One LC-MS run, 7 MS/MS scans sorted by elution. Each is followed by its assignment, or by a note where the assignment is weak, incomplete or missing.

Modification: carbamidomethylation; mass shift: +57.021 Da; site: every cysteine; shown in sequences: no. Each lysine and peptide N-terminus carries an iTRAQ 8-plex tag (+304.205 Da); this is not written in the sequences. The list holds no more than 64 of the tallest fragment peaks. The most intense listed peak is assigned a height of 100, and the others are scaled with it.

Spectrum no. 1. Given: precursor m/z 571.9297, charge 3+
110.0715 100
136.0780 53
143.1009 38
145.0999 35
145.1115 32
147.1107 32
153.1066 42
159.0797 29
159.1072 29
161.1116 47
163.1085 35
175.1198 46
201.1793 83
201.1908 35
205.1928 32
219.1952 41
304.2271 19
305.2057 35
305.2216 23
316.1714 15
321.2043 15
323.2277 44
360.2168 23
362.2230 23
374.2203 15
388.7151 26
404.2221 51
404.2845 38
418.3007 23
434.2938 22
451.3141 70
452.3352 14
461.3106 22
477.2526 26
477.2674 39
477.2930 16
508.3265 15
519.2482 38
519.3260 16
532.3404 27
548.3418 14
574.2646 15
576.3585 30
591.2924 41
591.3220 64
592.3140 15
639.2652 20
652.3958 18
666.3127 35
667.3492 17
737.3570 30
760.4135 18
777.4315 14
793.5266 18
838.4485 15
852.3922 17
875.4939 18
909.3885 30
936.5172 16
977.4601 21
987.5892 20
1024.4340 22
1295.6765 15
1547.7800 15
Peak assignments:
175.12: y1
404.22: y4
519.25: y5
666.31: y6
737.36: y7
852.39: y8
909.39: y9
1024.43: y10
362.22: b1
477.27: b2
591.29: b3
977.46: b7
316.17: y3-NH3
574.26: b3-NH3
305.21: whole tag
Sequences that fit:
1. GDNVN[Deamidated]GDAFDAASR (fairly confident)

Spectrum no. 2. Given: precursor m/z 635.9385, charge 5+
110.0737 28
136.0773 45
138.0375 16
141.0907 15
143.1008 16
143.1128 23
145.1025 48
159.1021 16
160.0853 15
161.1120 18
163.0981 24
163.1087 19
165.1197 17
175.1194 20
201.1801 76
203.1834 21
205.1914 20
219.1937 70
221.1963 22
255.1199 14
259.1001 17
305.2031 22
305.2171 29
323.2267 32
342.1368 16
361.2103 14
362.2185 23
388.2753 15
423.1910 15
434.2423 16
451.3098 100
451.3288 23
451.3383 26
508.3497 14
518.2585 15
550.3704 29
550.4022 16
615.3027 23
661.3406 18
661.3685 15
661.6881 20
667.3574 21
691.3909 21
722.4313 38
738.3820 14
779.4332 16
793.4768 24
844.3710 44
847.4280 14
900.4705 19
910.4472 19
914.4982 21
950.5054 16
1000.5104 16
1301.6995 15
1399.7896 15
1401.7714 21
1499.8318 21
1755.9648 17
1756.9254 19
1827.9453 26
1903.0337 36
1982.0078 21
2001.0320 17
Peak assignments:
451.31: y1
550.40: y2
722.43: y4
793.48: y5
362.22: b1
1756.93: b11
1827.95: b12
914.50: b12++
1000.51: b14++
667.36: b14+++
1401.77: y12-H2O
1982.01: b14-H2O
136.08: immonium Y
Sequences that fit:
1. GKYDIDRN[Deamidated]GGAAATVAVNAGDVK (tentative)

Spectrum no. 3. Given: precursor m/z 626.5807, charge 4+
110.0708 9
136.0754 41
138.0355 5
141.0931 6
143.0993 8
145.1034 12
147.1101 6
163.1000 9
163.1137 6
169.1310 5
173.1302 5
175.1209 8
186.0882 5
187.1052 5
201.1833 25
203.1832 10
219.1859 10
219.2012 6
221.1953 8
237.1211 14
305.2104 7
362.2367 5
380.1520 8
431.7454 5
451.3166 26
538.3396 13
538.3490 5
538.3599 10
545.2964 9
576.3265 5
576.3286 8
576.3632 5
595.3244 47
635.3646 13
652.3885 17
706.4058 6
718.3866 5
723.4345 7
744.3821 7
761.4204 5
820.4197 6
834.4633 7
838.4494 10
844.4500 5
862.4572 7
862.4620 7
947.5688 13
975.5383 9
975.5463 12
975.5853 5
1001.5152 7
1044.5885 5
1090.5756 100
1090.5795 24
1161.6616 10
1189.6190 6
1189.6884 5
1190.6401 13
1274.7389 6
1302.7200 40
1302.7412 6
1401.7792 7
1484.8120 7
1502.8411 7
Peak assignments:
451.32: y1
538.35: y2
652.39: y3
723.43: y4
838.45: y5
1001.52: y6
576.33: b2
761.42: b4
862.46: b5
431.75: b5++
975.55: b6
1090.58: b7
1189.62: b8
595.32: b8++
1302.74: b9
1401.78: b10
1502.84: b11
635.36: y3-NH3
706.41: y4-NH3
744.38: b4-NH3
844.45: b5-H2O
1484.81: b11-H2O
834.46: a5
1161.66: a8
1274.74: a9
136.08: immonium Y
305.21: whole tag
Sequences that fit:
1. RDGQTLN[Deamidated]VLVTYDANSK (fairly confident)

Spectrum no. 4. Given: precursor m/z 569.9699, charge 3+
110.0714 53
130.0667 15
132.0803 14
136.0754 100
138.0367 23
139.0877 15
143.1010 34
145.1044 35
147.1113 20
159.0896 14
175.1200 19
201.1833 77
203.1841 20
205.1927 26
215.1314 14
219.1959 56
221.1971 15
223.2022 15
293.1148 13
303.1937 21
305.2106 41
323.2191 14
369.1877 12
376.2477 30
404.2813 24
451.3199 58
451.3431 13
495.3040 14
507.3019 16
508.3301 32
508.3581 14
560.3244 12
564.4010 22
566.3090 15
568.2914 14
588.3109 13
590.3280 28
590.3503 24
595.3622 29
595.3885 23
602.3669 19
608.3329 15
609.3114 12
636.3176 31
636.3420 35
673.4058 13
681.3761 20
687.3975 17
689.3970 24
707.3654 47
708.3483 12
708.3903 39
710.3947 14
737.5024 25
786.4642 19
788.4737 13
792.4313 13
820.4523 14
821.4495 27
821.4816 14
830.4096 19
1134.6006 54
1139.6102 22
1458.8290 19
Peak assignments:
451.32: y1
508.33: y2
595.36: y3
376.25: b1
507.30: b2
636.34: b3
707.37: b4
820.45: b5
608.33: a3
136.08: immonium Y
305.21: whole tag
821.45: b5 isotope
Sequences that fit:
1. AMEALYESGK at M+1 (confident)

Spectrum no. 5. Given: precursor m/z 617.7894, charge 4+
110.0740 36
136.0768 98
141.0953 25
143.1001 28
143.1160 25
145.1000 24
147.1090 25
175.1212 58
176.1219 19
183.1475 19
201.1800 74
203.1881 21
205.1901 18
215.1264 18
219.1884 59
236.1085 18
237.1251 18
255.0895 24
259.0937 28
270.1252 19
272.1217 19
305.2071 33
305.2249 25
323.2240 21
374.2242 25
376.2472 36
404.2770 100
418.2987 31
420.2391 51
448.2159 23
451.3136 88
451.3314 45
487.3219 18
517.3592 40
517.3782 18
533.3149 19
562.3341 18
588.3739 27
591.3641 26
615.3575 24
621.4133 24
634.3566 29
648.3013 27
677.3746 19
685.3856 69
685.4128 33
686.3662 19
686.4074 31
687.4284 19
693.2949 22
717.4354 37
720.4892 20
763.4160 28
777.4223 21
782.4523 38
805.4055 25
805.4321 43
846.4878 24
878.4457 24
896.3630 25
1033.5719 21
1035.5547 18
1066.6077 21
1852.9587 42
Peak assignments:
448.22: y4
896.36: y8
404.28: b1
517.36: b2
717.44: b4
693.29: y12-NH3++
136.08: immonium Y
305.21: whole tag
Sequences that fit:
1. VLAEQYGITEYGFDEGSER at M+1 (tentative)
2. VLAEQ[Deamidated]YGITEYGFDEGSER (doubtful)
A deamidated peptide is hard to tell from a heavier isotope of the unmodified one.

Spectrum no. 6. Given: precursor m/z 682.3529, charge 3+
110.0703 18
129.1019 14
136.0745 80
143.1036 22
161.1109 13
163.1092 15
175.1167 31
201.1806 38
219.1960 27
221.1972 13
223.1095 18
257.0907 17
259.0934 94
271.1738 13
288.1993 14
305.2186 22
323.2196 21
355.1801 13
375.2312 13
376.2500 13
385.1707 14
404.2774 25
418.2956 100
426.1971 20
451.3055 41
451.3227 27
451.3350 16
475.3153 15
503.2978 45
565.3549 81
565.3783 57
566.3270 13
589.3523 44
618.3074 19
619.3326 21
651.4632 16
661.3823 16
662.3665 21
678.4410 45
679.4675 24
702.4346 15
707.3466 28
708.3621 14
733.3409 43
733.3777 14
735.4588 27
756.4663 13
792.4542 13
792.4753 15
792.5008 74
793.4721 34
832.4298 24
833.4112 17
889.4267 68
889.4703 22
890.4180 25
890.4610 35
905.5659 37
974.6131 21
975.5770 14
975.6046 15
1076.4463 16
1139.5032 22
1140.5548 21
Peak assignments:
175.12: y1
288.20: y2
375.23: y3
503.30: y4
618.31: y5
733.34: y6
889.43: y8
1139.50: y10
418.30: b1
565.35: b2
678.44: b3
735.46: b4
792.50: b5
905.57: b6
271.17: y2-NH3
136.07: immonium Y
890.42: y8 isotope
Sequences that fit:
1. LFIGGLSYGVDDQSLR at M+1 (fairly confident)

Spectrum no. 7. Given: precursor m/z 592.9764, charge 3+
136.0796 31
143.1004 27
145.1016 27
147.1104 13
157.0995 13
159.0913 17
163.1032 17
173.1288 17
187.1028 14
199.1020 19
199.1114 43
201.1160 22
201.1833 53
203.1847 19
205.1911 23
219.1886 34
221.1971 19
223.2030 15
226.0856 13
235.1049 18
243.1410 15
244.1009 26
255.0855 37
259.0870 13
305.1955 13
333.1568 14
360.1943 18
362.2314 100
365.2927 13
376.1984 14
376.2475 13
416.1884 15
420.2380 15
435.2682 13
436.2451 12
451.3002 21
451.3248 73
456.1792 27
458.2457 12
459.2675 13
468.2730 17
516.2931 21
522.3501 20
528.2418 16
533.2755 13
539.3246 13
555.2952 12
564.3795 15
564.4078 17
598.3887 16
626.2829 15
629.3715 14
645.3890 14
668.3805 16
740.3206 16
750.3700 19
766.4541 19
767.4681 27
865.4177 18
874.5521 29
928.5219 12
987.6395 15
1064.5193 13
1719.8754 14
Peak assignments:
360.19: y3
459.27: y4
516.29: y5
629.37: y6
928.52: y9
420.24: b1
750.37: b4
159.09: immonium W
Sequences that fit:
1. N[Deamidated]GWSVLDAIGVANR (fairly confident)
Species: Arachis hypogaea

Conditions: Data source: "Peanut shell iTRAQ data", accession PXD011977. This one is from Arachis hypogaea. The sample: run type: fraction series; material: shell; extract: high-pH reversed-phase peptide fraction; itraq channels: mixed treatment conditions. Enzyme used for proteolysis: trypsin. Spectrometer: TripleTOF 5600.